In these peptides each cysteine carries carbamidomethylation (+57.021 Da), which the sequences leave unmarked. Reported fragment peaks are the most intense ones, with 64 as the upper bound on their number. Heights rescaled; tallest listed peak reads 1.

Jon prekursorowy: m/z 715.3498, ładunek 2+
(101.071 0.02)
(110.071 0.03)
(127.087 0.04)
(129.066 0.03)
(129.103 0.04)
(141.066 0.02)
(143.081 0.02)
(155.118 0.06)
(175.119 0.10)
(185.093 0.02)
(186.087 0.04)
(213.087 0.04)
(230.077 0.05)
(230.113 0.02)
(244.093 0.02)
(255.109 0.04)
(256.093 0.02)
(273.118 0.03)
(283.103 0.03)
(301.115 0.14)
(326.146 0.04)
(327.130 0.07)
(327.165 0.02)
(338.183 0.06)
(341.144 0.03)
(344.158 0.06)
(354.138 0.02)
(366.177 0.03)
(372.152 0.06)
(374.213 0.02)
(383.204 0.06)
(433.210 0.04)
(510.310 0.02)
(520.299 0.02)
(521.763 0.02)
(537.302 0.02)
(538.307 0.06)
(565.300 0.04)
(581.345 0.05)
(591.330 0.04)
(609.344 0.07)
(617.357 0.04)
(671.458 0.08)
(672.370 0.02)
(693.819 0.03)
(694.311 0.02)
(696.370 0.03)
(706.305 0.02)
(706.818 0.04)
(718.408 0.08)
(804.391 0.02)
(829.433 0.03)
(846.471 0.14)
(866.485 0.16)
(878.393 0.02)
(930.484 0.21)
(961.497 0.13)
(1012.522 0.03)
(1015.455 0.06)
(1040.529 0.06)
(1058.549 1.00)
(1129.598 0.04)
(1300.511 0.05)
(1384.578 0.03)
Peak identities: y_1 +R 175.119; y_5 617.357; y_6 +T 718.408; y_7 +Q 846.471; y_8 +D 961.497; y_9 +P 1058.549; y_10^2+ +A 565.300; b_2 +AG 129.066; b_3 +G 186.087; b_4 +D 301.115; b_5 +A 372.152; b_4-H2O 283.103; b_5-H2O 354.138; a_2 101.071; a_4 273.118; a_5 344.158; PD-CO internal 185.093; PD internal 213.087; GGD internal 230.077; QT internal 230.113; DQ internal 244.093; PDQ internal 341.144
Sequence: AGGDAPDQTT[Formyl]TIVR 40%; alternatively AGGDAPDQTTT[Formyl]IVR 40%

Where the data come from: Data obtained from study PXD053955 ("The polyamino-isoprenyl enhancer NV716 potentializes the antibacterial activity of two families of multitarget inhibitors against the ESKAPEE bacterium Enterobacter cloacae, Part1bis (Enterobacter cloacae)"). Sample organism: Enterobacter cloacae. Sample details: strain: ATCC 23355; material: cell lysate; extract: streptavidin enrichment of click-labelled proteins. Cleavage enzyme: trypsin. Note that the instrument was Q Exactive Plus. The peak lists were processed by MaxQuant, which moves fragments of known charge to their 1+ m/z.